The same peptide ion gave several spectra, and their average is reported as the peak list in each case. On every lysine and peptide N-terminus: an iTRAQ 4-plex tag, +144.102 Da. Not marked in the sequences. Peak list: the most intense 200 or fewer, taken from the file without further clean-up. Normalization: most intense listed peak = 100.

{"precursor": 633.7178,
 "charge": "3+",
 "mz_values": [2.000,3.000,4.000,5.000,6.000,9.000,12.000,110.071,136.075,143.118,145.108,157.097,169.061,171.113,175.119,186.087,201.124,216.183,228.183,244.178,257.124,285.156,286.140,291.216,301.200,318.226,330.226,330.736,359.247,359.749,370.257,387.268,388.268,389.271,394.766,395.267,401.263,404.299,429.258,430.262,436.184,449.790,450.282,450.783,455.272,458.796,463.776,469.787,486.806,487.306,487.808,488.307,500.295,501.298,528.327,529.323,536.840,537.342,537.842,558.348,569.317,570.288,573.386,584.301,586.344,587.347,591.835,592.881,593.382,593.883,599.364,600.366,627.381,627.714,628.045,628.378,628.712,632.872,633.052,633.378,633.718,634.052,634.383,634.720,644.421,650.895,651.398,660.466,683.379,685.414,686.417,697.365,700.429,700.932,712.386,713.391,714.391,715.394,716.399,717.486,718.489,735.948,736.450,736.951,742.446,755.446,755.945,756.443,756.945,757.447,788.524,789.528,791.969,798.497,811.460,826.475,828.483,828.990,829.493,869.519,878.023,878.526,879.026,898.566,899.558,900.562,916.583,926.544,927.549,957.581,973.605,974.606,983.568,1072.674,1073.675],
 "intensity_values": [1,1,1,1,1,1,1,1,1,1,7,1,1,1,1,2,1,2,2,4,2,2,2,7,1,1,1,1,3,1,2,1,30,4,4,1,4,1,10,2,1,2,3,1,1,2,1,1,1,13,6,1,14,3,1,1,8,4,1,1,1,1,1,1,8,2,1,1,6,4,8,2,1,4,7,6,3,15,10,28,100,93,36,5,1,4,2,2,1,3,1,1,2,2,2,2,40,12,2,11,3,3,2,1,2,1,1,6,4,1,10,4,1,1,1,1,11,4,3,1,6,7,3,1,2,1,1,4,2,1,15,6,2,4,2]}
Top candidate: VGQAVDIVGQAGKPK
Confidence: 0.99
Next best: nothing close
PTMs: only the fixed ones | Molecular formula: C76[13C]9H147N22[15N]3O23 | Explained intensity: 84% | Bond coverage: 14 of 14 | Stretches of unproven order: none
Assignments: 143.118 internal AV-28, 145.108 intact tag, 157.097 internal VG, 171.113 internal AV, 186.087 internal GQ, 216.183 a1, 244.178 b1, 257.124 internal GQA, 285.156 internal VGQ, 286.140 internal AVD, 291.216 y1, 301.200 b2, 330.226 internal GK, 330.736 y3^2, 359.247 y4^2, 359.749 y4^2+i, 370.257 y2-18, 388.268 y2, 389.271 y2+i, 394.766 y5^2, 395.267 y5^2+i, 401.263 a3, 429.258 b3, 430.262 b3+i, 450.282 y6-17^2, 450.783 y6-17^2+i, 458.796 y6^2, 487.306 y7^2, 487.808 y7^2+i, 488.307 y7^2+2i, 500.295 b4, 501.298 b4+i, 528.327 y8-17^2, 529.323 internal QAGK, 536.840 y8^2, 537.342 y8^2+i, 537.842 y8^2+2i, 593.382 y9^2, 593.883 y9^2+i, 599.364 b5, 600.366 b5+i, 627.714 p-18^3, 628.045 p-17^3, 628.378 p-17^3+i, 628.712 p-17^3+2i, 633.718 p^3, 634.052 p^3+i, 634.383 p^3+2i, 634.720 p^3+3i, 650.895 y10^2, 651.398 y10^2+i, 660.466 y3, 697.365 b6-17, 700.429 y11^2, 700.932 y11^2+i, 714.391 b6, 715.394 b6+i, 716.399 b6+2i, 717.486 y4, 718.489 y4+i, 735.948 y12^2, 736.450 y12^2+i, 736.951 y12^2+2i, 756.443 b13^2, 756.945 b13^2+i, 757.447 b13^2+2i, 788.524 y5, 789.528 y5+i, 828.483 y14^2, 828.990 y14^2+i, 829.493 y14^2+2i, 899.558 y6-17, 900.562 y6-17+i, 916.583 y6, 926.544 b8, 927.549 b8+i, 973.605 y7, 974.606 y7+i, 983.568 b9, 1072.674 y8, 1073.675 y8+i

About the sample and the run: Sample: Plasmodium falciparum. Frag. method: HCD.